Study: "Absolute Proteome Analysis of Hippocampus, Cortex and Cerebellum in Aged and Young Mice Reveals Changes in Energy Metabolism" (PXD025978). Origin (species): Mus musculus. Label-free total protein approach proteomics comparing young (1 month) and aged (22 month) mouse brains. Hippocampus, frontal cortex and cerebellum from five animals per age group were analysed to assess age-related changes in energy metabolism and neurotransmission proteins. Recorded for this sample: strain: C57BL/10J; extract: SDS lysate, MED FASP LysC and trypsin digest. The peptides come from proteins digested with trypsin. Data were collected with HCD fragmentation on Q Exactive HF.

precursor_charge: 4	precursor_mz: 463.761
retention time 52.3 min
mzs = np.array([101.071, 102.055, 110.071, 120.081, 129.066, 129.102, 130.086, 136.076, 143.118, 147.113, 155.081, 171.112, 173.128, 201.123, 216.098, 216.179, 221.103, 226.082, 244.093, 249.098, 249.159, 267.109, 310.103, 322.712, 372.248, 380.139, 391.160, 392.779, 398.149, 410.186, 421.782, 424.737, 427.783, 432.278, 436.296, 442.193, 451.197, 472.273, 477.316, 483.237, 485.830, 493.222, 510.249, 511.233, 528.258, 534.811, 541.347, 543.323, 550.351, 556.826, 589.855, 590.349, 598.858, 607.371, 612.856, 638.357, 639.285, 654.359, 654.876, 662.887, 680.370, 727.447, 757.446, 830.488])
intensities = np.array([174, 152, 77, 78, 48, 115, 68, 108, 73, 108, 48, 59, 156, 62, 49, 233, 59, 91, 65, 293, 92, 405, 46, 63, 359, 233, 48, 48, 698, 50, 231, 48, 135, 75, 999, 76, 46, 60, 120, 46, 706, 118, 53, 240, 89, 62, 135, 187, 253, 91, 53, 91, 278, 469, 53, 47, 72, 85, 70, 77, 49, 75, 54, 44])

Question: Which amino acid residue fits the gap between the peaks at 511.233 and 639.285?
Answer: The match is glutamine (Q): gap 128.052, residue mass 128.059.

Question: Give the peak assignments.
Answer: 147.11 (y1 +K); 392.78 (y6^2+); 436.30 (y7^2+ +S); 485.83 (y8^2+ +V); 550.35 (y9^2+ +E); 607.37 (y10^2+ +N); 267.11 (b2 +EH); 398.15 (b3 +M); 511.23 (b4 +I); 639.29 (b5 +Q); 129.10 (y1-18); 130.09 (y1-17); 427.78 (y7-17^2+); 477.32 (y8-17^2+); 598.86 (y10-17^2+); 662.89 (y11-17^2+); 249.10 (b2-18); 380.14 (b3-18); 493.22 (b4-18); 102.06 (a1); 483.24 (a4); 173.13 (SI-28 internal); 201.12 (SI internal); 216.10 (NE-28 internal); 226.08 (NE-18 internal); 244.09 (NE internal); 510.25 (HMIQ internal); 101.07 (Q immonium); 110.07 (H immonium)

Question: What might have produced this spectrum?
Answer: EHMIQNEVSILRRVK [99%]

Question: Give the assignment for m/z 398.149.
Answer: The peak at m/z 398.149 comes from b3, that is, the first 3 residues (EHM), charge 1+.

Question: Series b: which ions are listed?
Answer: b2, b3, b4 and b5.

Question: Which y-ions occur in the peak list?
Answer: y1, y6, y7, y8, y9 and y10.

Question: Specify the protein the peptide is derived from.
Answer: Serine/threonine-protein kinase DCLK1 (Dclk1, Q9JLM8), residues 446 to 460.